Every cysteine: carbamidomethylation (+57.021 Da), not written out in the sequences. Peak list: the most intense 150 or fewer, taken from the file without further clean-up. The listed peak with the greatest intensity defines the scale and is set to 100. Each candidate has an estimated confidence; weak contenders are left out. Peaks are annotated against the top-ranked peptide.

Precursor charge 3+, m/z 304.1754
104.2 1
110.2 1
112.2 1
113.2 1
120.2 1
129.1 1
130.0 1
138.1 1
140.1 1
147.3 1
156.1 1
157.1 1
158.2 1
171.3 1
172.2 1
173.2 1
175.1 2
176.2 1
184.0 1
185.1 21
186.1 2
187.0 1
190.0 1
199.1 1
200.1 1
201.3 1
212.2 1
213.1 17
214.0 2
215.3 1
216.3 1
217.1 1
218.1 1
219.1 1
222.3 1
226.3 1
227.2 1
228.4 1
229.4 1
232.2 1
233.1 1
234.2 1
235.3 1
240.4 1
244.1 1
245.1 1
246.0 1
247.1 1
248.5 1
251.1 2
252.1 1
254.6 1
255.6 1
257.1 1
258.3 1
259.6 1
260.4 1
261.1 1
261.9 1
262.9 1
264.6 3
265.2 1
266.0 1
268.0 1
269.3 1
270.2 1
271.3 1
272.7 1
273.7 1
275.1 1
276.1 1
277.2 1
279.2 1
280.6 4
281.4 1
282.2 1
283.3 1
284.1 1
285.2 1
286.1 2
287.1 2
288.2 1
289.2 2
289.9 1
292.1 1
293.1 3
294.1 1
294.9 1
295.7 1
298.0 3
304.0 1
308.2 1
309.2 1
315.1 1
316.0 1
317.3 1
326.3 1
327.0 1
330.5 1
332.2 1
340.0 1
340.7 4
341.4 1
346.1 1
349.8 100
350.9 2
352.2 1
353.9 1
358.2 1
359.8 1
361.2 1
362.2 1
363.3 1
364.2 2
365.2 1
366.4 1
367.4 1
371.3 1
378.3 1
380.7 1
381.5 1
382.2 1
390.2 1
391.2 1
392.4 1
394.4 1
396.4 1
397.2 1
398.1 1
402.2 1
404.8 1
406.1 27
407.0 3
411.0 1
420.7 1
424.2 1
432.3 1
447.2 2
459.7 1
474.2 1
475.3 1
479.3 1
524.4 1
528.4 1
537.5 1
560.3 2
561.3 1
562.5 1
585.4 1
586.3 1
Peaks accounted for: 175.1 = y1 | 264.6 = y4++ | 293.1 = y5++ | 349.8 = y6++ | 406.1 = y7++ | 213.1 = b2 | 286.1 = y2-H2O | 340.7 = y6-H2O++ | 185.1 = a2
Interpretation: VIIGHSER, confident, 99%
Mods: none
Calculated monoisotopic mass: 909.5032 Da
Backbone bonds with an ion: 5 of 7
Source protein: Triosephosphate isomerase (tpiA, A0A7W0BZK9)
Location: 91-98
Organism: Thermaerobacillus caldiproteolyticus
Neutral mass: 909.504 Da
Cleavage: one end was not made by the enzyme
Order not fixed by the main ion series: H5-E7

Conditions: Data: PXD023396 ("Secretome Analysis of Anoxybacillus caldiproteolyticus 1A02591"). The sample analysed here came from Thermaerobacillus caldiproteolyticus. Sample details: strain: 1A02591; material: culture supernatant (secretome); medium: casein medium (0.3% casein, 0.2% yeast extract, artificial seawater, pH 7.5); time: 12 h growth at 55°C; extract: TCA/acetone precipitated proteins, trypsin digest; genome: JAEILW000000000. Proteolysis: trypsin. Acquisition details: instrument LTQ Orbitrap Elite, fragmentation CID. MS2 resolution: low (0.5 m/z tolerance).